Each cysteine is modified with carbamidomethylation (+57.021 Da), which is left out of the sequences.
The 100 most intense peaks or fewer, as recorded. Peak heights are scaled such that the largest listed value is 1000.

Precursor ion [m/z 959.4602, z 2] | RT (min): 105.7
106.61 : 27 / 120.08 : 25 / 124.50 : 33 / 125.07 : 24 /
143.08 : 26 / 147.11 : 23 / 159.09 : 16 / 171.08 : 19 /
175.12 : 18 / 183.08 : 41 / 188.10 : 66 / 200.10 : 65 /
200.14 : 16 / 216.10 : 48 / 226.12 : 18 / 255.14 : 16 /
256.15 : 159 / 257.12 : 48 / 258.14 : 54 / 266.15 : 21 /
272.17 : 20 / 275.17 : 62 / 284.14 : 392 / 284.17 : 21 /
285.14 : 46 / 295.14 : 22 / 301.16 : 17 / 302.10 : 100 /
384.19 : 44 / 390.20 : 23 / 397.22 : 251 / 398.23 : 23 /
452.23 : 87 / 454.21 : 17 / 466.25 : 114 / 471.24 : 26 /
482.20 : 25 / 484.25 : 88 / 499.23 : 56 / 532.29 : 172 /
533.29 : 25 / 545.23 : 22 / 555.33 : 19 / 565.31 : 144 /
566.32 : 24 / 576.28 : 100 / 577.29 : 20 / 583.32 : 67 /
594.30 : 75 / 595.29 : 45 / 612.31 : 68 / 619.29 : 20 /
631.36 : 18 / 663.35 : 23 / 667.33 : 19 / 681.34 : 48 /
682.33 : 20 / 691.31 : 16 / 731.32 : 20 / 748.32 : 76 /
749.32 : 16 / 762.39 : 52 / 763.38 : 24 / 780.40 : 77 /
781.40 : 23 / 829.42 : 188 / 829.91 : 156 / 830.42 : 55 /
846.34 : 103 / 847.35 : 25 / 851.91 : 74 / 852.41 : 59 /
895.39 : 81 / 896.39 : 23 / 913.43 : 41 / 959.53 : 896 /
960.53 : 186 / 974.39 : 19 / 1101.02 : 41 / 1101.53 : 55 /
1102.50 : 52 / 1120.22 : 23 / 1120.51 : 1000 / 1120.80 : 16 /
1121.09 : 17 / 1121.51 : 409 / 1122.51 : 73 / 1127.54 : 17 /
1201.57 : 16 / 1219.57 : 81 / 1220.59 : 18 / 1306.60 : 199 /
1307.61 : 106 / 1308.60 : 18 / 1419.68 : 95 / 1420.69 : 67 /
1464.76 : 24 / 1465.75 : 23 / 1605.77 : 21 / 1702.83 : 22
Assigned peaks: 120.08 -> imm. F, 147.11 -> y1, 159.09 -> imm. W, 188.10 -> a2, 216.10 -> b2, 226.12 -> PQ internal, 256.15 -> PW-CO internal, 258.14 -> y2-NH3, 275.17 -> y2, 284.14 -> PW internal, 285.14 -> PW internal M+1, 295.14 -> b3-H2O, 390.20 -> y3, 397.22 -> PWL internal, 398.23 -> PWL internal M+1, 471.24 -> a4, 482.20 -> b4-NH3, 484.25 -> PWLS internal, 499.23 -> b4, 545.23 -> PQFGD internal, 576.28 -> y4, 577.29 -> y4 M+1, 583.32 -> PWLSV internal, 594.30 -> b5-H2O, 595.29 -> b5-NH3, 612.31 -> b5, 681.34 -> b6-H2O, 682.33 -> b6-NH3, 691.31 -> y5, 731.32 -> PQFGDW internal, 748.32 -> y6, 780.40 -> b7-H2O, 781.40 -> b7-H2O M+1, 851.91 -> y14^2+, 852.41 -> y14^2+ M+1, 895.39 -> y7, 896.39 -> y7 M+1, 1102.50 -> y9-H2O, 1120.51 -> y9, 1121.51 -> y9 M+1, 1122.51 -> y9 M+2, 1201.57 -> y10-H2O, 1219.57 -> y10, 1220.59 -> y10 M+1, 1306.60 -> y11, 1307.61 -> y11 M+1, 1308.60 -> y11 M+2, 1419.68 -> y12, 1605.77 -> y13, 1702.83 -> y14
Suggested sequence: NTPWLSVPQFGDWDQK
Conf.: 99%
PTMs: none | Error: +0.1 ppm | Bonds covered: 13 of 15 | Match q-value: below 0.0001 | Precursor neutral mass: 1916.906 Da | Order not fixed by the main ion series: N1-T2, P8-Q9

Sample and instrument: Biological source: Arabidopsis thaliana. Recorded for this sample: strain: Columbia-0; genotype: wild type. Digestion of the proteins employed trypsin. Precursors were fragmented using HCD; instrument: Q Exactive HF.